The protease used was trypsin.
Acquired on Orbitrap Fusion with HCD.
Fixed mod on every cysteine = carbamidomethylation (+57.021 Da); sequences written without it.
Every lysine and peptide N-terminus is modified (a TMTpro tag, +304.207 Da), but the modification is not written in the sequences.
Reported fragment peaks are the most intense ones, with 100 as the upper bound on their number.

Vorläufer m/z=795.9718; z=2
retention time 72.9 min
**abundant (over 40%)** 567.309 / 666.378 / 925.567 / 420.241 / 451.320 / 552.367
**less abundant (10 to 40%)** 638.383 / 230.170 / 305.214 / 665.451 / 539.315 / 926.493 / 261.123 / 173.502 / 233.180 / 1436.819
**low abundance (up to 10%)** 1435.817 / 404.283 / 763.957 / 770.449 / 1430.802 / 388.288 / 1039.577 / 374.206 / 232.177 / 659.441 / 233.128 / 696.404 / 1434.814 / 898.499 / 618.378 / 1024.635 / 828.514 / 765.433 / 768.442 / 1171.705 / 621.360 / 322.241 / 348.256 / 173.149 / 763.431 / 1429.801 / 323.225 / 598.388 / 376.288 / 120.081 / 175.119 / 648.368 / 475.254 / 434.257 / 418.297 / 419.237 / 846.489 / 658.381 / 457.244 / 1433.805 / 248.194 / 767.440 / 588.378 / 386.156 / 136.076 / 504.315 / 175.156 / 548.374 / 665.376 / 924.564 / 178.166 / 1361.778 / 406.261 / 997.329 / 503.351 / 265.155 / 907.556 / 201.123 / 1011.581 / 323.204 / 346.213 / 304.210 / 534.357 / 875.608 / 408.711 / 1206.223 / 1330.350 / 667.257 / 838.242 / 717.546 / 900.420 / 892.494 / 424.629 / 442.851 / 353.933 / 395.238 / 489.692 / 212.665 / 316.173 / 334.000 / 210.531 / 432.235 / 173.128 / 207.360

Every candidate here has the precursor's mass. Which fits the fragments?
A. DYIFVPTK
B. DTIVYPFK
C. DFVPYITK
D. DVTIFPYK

Pick C, DFVPYITK.

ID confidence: 0.99
Fragment ions: y1 451.320 | y2 552.367 | y3 665.451 | y4 828.514 | y5 925.567 | y6 1024.635 | y7 1171.705 | b1 420.241 | b2 567.309 | b3 666.378 | b4 763.431 | b5 926.493 | b6 1039.577 | y2-H2O 534.357 | y5-H2O 907.556 | b3-H2O 648.368 | a2 539.315 | a3 638.383 | a5 898.499 | a6 1011.581 | int(PY-CO) 233.128 | int(PY) 261.123 | int(PYI) 374.206 | int(PYIT) 475.254 | imm(F) 120.081 | imm(Y) 136.076 | cleaved tag 305.214